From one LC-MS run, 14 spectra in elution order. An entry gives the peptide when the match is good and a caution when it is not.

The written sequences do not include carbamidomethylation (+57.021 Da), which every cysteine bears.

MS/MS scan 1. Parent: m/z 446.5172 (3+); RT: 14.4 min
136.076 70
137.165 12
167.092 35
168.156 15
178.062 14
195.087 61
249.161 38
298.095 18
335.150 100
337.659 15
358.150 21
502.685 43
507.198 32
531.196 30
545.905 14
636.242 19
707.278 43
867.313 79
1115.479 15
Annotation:
y_2 335.150
y_7 867.313
Imm-Y 136.076
int. GH 195.087
y_6 707.278
y_8²⁺ 502.685
a_2 249.161
int. GH-CO 167.092
y_4 507.198
y_9²⁺ 531.196
int. YGH 358.150
y_5 636.242
int. HC 298.095
Top candidate: LYGHCAEGDCR
Assignment confidence: 99%
PTMs: only the fixed ones | Theoretical neutral mass: 1336.5289 Da

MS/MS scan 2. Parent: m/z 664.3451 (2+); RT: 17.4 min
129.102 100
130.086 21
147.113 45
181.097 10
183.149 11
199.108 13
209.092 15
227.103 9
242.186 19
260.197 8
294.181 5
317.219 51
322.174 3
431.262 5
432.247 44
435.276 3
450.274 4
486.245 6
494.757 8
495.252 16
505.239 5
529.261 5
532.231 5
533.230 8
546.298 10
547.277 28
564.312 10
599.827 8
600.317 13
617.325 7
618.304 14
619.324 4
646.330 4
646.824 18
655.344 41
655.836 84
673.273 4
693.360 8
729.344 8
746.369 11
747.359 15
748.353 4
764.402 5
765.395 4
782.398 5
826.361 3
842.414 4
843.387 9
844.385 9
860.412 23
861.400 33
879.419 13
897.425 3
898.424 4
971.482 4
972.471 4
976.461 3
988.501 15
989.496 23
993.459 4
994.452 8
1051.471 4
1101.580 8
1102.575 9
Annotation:
y_1-H2O 129.102
precursor-NH3²⁺ 655.836
y_3 317.219
y_1 147.113
precursor-H2O²⁺ 655.344
y_8 860.412
y_1-NH3 130.086
y_2-H2O 242.186
y_9 988.501
b_2-H2O 209.092
a_2 199.108
b_8-H2O 879.419
y_7 746.369
b_5-H2O 564.312
y_10 isotope 1102.575
b_2 227.103
y_8-NH3 isotope 844.385
y_8-NH3 843.387
y_2 260.197
y_9²⁺ 494.757
b_9-NH3 994.452
b_6-H2O 693.360
y_11²⁺ 599.827
y_7-NH3 729.344
y_10 1101.580
y_6 617.325
y_9-NH3²⁺ 486.245
b_7-H2O 764.402
y_5-NH3 529.261
b_7 782.398
y_4 431.262
y_9-NH3 971.482
b_4-H2O 450.274
b_10-NH3 1051.471
b_9-H2O 993.459
b_3-H2O 322.174
b_8 897.425
Top candidate: EPIKNEAN(deam)NGLK
Assignment confidence: 60%
Runners-up: EPIKNEANN(deam)GLK (40%)
The site of the modification is ambiguous.

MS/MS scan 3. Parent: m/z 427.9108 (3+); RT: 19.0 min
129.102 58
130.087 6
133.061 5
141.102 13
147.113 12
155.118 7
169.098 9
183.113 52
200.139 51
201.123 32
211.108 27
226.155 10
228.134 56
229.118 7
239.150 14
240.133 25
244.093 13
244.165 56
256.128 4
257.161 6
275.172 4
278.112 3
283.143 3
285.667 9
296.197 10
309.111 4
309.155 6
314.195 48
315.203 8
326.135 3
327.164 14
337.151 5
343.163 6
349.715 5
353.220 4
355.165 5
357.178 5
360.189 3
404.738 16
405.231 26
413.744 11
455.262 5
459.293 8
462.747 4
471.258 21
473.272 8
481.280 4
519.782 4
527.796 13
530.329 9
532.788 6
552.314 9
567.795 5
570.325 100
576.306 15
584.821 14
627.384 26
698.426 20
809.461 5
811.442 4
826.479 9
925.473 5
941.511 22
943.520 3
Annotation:
y_6 570.325
y_1-H2O 129.102
b_2 228.134
y_2 244.165
a_2 200.139
int. ID-CO 201.123
b_2-NH3 211.108
b_7²⁺ 405.231
y_9 941.511
y_9²⁺ 471.258
y_7 698.426
y_8-H2O²⁺ 404.738
y_11-NH3²⁺ 576.306
y_11²⁺ 584.821
int. PGTA 327.164
int. AP-CO 141.102
int. DQ 244.093
y_10²⁺ 527.796
y_1 147.113
y_8²⁺ 413.744
y_2-H2O 226.155
y_6²⁺ 285.667
int. AP 169.098
y_6-H2O 552.314
y_8 826.479
y_3 315.203
y_5 473.272
int. ID 229.118
y_1-NH3 130.087
int. QK 257.161
int. NID 343.163
y_7²⁺ 349.715
y_5-H2O 455.262
int. IDQ 357.178
b_7 809.461
int. PGT 256.128
y_9-NH3²⁺ 462.747
b_10²⁺ 519.782
Top candidate: LNIDQKPGTAPK
Assignment confidence: 75%

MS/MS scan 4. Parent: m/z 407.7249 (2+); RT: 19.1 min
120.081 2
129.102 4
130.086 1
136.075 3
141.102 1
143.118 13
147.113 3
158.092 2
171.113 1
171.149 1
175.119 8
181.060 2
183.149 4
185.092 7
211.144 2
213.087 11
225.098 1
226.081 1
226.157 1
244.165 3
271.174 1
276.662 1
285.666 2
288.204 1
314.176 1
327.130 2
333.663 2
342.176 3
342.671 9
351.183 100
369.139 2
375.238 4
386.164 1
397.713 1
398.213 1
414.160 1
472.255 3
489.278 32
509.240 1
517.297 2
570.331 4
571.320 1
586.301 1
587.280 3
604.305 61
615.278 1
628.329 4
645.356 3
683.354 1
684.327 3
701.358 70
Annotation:
y_6²⁺ 351.183
y_6 701.358
y_5 604.305
y_4 489.278
int. PD 213.087
y_6-NH3²⁺ 342.671
y_1 175.119
int. PD-CO 185.092
y_3 375.238
a_2 183.149
y_6-NH3 684.327
y_4-NH3 472.255
y_6-H2O²⁺ 342.176
y_5-NH3 587.280
int. PDN 327.130
b_2 211.144
y_1-NH3 158.092
y_2-NH3 271.174
y_2 288.204
y_6-H2O 683.354
y_5-H2O 586.301
int. PDNS 414.160
b_5-H2O 509.240
Top candidate: IPDNSLR
Assignment confidence: 99%
PTMs: none | Theoretical neutral mass: 813.4345 Da

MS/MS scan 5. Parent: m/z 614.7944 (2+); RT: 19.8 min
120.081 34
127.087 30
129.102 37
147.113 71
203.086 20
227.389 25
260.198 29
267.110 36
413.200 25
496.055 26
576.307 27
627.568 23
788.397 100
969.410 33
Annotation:
y_7 788.397
y_1 147.113
y_1-H2O 129.102
b_9 969.410
y_2 260.198
y_5 576.307
b_2 203.086
Top candidate: AMTHPDGMQIK
Assignment confidence: 99%
PTMs: none | Theoretical neutral mass: 1227.5740 Da

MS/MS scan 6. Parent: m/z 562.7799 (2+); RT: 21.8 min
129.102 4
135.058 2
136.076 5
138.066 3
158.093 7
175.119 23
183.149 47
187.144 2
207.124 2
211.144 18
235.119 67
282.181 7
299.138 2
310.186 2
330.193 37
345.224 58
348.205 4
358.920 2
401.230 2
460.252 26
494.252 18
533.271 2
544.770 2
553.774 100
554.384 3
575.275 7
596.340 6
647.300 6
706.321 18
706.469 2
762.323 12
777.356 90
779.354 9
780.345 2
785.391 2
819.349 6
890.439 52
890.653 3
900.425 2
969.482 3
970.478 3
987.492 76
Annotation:
precursor-H2O²⁺ 553.774
y_7 777.356
y_9 987.492
b_2 235.119
y_3 345.224
y_8 890.439
int. PI-CO 183.149
b_3-H2O 330.193
y_4 460.252
y_1 175.119
int. PI 211.144
y_9²⁺ 494.252
y_6 706.321
b_7-H2O 762.323
y_1-NH3 158.093
y_5 575.275
int. PIA 282.181
b_6-H2O 647.300
b_8-H2O 819.349
b_3 348.205
y_9-H2O 969.482
a_2 207.124
b_4-H2O 401.230
Top candidate: HPIAMDDGLR
Assignment confidence: 99%
PTMs: none | Theoretical neutral mass: 1123.5444 Da

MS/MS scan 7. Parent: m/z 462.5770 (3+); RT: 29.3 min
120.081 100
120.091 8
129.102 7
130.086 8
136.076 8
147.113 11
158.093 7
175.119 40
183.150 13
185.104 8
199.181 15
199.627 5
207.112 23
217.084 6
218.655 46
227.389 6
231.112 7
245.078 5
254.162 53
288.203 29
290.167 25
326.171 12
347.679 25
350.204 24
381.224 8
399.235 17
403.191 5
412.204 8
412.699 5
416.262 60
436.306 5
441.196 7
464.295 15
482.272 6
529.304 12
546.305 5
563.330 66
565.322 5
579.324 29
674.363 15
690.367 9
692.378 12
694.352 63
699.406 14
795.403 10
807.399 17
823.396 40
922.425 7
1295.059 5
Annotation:
Imm-F 120.081
y_4 563.330
b_6 694.352
y_3 416.262
b_2 254.162
y_1 175.119
b_7 823.396
y_2 288.203
b_5 579.324
b_5²⁺ 290.167
b_6²⁺ 347.679
y_3-NH3 399.235
y_6 807.399
y_5-H2O 674.363
b_4 464.295
y_5 692.378
int. PID 326.171
a_7 795.403
b_7²⁺ 412.204
y_7 922.425
y_1-NH3 158.093
int. PIDD 441.196
int. DE-CO 217.084
int. RPID 482.272
b_7-H2O²⁺ 403.191
int. DE 245.078
y_4-NH3 546.305
a_4 436.306
Top candidate: PRPIDDEFQLR
Assignment confidence: 99%
PTMs: none | Theoretical neutral mass: 1384.7099 Da

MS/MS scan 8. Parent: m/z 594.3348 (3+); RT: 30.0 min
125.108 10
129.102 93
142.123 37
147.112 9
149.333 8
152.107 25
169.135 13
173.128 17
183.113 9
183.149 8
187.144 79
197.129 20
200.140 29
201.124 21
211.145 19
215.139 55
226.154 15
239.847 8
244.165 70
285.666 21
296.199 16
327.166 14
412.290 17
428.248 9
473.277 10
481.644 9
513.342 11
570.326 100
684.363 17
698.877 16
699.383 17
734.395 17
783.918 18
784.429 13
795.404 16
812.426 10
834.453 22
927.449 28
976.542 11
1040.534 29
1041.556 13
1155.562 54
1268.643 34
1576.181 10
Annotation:
y_6 570.326
y_1-H2O 129.102
a_2 187.144
y_2 244.165
b_2 215.139
y_11 1155.562
y_12 1268.643
int. AK 200.140
y_10 1040.534
y_9 927.449
y_16²⁺ 834.453
y_6²⁺ 285.666
int. TV 201.124
b_2-H2O 197.129
y_15²⁺ 783.918
y_14²⁺ 734.395
int. VAKL 412.290
y_13²⁺ isotope 699.383
int. TV-CO 173.128
y_7 684.363
y_13²⁺ 698.877
y_8-NH3 795.404
b_3-H2O 296.199
y_2-H2O 226.154
int. PGTA 327.166
b_5 513.342
y_8 812.426
y_5 473.277
y_1 147.112
int. AKLN(deam) 428.248
int. TV-H2O 183.113
Top candidate: LTVAKLN(deam)IDQNPGTAPK
Assignment confidence: 90%
PTMs: deamidation on N7 | Theoretical neutral mass: 1779.9731 Da

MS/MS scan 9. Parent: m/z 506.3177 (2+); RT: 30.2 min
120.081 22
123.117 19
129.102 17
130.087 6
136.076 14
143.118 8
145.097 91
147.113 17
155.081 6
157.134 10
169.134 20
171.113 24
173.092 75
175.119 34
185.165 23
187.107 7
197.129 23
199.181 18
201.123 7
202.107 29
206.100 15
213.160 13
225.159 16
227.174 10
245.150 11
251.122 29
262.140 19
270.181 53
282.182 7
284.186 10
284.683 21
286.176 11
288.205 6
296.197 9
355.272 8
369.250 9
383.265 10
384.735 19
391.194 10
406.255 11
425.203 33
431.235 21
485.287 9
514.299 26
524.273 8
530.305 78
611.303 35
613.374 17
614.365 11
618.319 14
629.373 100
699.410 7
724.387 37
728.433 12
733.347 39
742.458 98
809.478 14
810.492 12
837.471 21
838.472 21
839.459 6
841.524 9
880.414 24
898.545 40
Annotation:
y_5 629.373
y_6 742.458
y_4 530.305
b_3 270.181
y_8 898.545
y_1 175.119
b_2 171.113
y_3 431.235
b_4 383.265
y_7 841.524
int. GVLV 369.250
a_4 355.272
a_2 143.118
Top candidate: LGVLVVQQR
Assignment confidence: 99%
PTMs: none | Theoretical neutral mass: 1010.6237 Da

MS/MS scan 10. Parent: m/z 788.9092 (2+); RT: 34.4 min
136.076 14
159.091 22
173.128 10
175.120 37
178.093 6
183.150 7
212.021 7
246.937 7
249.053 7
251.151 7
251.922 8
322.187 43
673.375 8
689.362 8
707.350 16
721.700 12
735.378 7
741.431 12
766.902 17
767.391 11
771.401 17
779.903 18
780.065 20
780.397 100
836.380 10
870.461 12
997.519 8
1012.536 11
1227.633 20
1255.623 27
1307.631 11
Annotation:
precursor-NH3²⁺ 780.397
y_2 322.187
y_1 175.120
b_12 1255.623
a_12 1227.633
precursor-H2O²⁺ 779.903
y_6 707.350
b_7 741.431
b_8 870.461
b_10 1012.536
y_12 1307.631
y_7 836.380
Top candidate: RLTGALEEAANEFR
Assignment confidence: 80%

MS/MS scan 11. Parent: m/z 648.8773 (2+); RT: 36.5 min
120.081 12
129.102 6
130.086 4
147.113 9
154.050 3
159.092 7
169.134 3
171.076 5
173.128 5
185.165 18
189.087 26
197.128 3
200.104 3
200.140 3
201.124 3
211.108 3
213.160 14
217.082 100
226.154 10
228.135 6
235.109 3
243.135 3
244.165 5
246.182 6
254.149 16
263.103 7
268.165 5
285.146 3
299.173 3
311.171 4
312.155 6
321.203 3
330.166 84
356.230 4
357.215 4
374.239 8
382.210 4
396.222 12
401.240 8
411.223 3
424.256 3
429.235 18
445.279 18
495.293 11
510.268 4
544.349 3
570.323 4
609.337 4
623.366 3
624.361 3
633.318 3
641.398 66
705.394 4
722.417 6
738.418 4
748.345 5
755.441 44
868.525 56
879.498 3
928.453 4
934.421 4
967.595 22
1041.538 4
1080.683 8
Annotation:
b_2 217.082
b_3 330.166
y_6 641.398
y_8 868.525
y_7 755.441
a_2 189.087
y_9 967.595
y_4 445.279
int. LV-CO 185.165
b_4 429.235
int. LV 213.160
int. PVAQ 396.222
int. PVAQV 495.293
y_1 147.113
a_4 401.240
y_10 1080.683
y_3 374.239
y_2 246.182
b_3-H2O 312.155
y_1-H2O 129.102
int. LN 228.135
int. PVA 268.165
int. NPV 311.171
int. NPVA 382.210
y_1-NH3 130.086
y_3-H2O 356.230
y_3-NH3 357.215
y_7-NH3 738.418
int. EL 243.135
int. AQ 200.104
b_4-H2O 411.223
y_6²⁺ 321.203
int. VLNP 424.256
int. VAQ 299.173
int. PV-CO 169.134
y_5 544.349
int. LN-CO 200.140
int. PV 197.128
Top candidate: SELVLNPVAQVK
Assignment confidence: 99%
PTMs: none | Theoretical neutral mass: 1295.7449 Da

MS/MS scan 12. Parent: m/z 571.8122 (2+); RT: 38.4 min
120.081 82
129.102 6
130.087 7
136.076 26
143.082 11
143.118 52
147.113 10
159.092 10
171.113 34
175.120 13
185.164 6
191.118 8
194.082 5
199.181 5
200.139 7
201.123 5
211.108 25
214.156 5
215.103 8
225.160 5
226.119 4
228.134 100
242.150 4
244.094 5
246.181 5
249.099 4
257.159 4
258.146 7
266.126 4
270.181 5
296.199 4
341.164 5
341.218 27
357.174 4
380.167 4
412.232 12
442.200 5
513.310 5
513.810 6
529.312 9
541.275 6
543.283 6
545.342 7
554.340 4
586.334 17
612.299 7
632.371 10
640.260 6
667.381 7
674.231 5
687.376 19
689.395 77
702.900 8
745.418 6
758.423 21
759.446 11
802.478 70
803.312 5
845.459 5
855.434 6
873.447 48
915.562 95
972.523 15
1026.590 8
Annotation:
a_2 143.118
y_8 873.447
b_2 171.113
y_7 758.423
y_6 687.376
y_5 586.334
y_9 972.523
Imm-W 159.092
y_1 147.113
y_4 529.312
y_1-NH3 130.087
y_8-H2O 855.434
y_1-H2O 129.102
y_2 246.181
b_3 270.181
Top candidate: GLVN(deam)ATGPWVK
Assignment confidence: 99%
PTMs: deamidation on N4 | Theoretical neutral mass: 1141.6132 Da

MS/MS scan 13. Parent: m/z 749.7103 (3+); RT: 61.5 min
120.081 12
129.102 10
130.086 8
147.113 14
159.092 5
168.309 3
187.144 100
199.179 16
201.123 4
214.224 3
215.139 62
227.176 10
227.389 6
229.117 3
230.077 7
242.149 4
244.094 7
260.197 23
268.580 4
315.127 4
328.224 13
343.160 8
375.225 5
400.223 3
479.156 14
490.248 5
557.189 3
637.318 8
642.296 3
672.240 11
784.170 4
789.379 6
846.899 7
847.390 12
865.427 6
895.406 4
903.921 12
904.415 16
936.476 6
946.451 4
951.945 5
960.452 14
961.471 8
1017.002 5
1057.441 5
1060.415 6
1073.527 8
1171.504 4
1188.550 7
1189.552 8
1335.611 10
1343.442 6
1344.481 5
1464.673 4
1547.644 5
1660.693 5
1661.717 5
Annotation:
a_2 187.144
b_2 215.139
y_2 260.197
int. LI-CO 199.179
y_15²⁺ isotope 904.415
y_16²⁺ 960.452
y_1 147.113
b_3 328.224
Imm-F 120.081
y_15²⁺ 903.921
int. LI 227.176
y_1-H2O 129.102
y_11 1335.611
y_9 1073.527
y_10 isotope 1189.552
y_1-NH3 130.086
int. LNN(deam) 343.160
y_5 637.318
int. NN(deam) 230.077
y_10 1188.550
y_14²⁺ 846.899
y_8 936.476
y_13²⁺ 789.379
y_7 865.427
y_4 490.248
y_3 375.225
y_17²⁺ 1017.002
y_16-NH3²⁺ 951.945
y_12 1464.673
int. N(deam)L-CO 201.123
y_15-NH3²⁺ 895.406
int. N(deam)L 229.117
Top candidate: TLILNN(deam)LEFDHADIFDDLK
Assignment confidence: 75%
Runners-up: TLILN(deam)NLEFDHADIFDDLK (20%)
The site of the modification is ambiguous.

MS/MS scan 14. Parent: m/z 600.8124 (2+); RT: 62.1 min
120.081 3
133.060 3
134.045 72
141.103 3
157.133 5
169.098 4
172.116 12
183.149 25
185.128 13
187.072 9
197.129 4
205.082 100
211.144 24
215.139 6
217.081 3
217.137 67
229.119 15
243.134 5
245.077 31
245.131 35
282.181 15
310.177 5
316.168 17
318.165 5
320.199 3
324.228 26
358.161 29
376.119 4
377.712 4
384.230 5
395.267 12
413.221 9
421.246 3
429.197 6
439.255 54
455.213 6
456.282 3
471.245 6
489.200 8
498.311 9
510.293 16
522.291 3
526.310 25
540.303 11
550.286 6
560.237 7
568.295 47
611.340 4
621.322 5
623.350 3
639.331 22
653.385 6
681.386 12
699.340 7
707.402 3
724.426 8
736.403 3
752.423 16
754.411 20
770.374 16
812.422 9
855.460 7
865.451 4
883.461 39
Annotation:
y_2 205.082
y_1 134.045
a_2 217.137
int. PILD 439.255
int. PILDE 568.295
b_8 883.461
b_2 245.131
int. DE 245.077
int. LDE 358.161
int. PIL 324.228
int. PI-CO 183.149
b_5 526.310
int. PI 211.144
b_7 754.411
b_3 316.168
int. IAP 282.181
int. LD 229.119
int. IA 185.128
int. IAPI 395.267
b_4 413.221
a_5 498.311
y_2-H2O 187.072
a_8 855.460
y_4-H2O 429.197
int. EI-CO 215.139
int. ILDE 471.245
int. IA-CO 157.133
y_3 318.165
int. EI 243.134
int. AP 169.098
b_8-H2O 865.451
int. DE-CO 217.081
int. AP-CO 141.103
b_7-H2O 736.403
Top candidate: MIAPILDEIAD
Assignment confidence: 99%
PTMs: none | Theoretical neutral mass: 1199.6108 Da

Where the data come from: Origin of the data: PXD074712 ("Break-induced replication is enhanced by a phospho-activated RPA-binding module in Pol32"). Species in the dataset: Escherichia coli and Saccharomyces cerevisiae. Recorded for this sample: material: recombinant Trx-Pol32 RBM (aa 248-264) fusion protein expressed in E. coli; treatment: in vitro kinase reaction with TAP-tagged Cdc5. Digestion enzyme: trypsin. The measurements used Orbitrap Exploris 480 as the mass spectrometer and HCD for fragmentation.